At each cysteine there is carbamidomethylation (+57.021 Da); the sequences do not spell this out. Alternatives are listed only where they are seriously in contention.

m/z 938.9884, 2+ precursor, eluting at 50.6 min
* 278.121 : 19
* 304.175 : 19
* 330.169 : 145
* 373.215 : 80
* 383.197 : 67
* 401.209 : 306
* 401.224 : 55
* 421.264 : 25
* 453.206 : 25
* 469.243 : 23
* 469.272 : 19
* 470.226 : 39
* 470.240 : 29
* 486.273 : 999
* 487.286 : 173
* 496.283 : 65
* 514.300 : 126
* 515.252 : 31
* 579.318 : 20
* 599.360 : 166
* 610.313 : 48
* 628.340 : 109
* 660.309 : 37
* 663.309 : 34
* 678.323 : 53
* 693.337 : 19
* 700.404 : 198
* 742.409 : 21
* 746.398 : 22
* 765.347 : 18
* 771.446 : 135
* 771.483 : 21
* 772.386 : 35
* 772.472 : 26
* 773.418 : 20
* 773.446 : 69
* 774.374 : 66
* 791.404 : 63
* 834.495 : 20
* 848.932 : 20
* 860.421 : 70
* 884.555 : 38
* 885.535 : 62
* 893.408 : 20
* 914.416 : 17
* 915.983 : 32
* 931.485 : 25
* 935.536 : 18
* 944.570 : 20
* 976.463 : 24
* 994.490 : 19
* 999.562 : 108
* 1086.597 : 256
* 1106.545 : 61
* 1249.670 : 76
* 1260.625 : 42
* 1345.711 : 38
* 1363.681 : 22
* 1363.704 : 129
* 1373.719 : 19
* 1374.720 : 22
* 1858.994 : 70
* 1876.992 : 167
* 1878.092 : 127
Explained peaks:
y4	486.273
y5	599.360
y6	700.404
y7	771.446
y9	999.562
y10	1086.597
y11	1249.670
y12	1363.681
b3	330.169
b4	401.209
b5	514.300
b6	628.340
b7	791.404
b10	1106.545
y4-NH3	469.243
y12-H2O	1345.711
b4-H2O	383.197
b5-H2O	496.283
b7-NH3	774.374
b8-H2O	860.421
b12-H2O	1260.625
b13-H2O	1373.719
a4	373.215
precursor	1876.992
b13-H2O+i	1374.720
Likeliest peptide: TLDAINYSDIATIPVDR (confidence 99%)
Modifications: none
Theoretical neutral mass: 1875.9578 Da
Bonds covered: 10 of 16
Observed mass: 1875.962 Da
Order not shown by the fragments: T1-D3, D9-I10, P14-R17

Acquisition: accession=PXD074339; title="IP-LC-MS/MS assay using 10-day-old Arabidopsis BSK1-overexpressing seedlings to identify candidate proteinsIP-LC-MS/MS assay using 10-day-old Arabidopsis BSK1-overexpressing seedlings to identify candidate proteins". The sample derives from Arabidopsis thaliana. Proteins were digested with trypsin. The peptide ions were fragmented by CID; the mass spectrometer was timsTOF Pro.